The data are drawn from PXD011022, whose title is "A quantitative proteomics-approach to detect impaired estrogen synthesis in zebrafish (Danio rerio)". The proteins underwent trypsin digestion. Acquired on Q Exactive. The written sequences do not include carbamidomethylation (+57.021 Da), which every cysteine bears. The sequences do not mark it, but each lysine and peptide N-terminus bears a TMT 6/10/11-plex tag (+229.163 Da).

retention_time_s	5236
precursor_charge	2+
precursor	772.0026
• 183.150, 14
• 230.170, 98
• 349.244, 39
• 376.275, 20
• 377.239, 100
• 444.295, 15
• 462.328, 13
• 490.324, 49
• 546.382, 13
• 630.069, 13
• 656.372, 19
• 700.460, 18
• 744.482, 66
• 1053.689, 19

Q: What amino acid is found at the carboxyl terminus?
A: Lysine, written K.

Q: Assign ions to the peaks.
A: b1 (377.239), whole tag (230.170), y5 (744.482), b2 (490.324), a1 (349.244), y1 (376.275), y8 (1053.689), b4 (700.460), a2 (462.328), y3 (546.382)

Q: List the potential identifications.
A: {"FIPIVPTGIK": "confident"}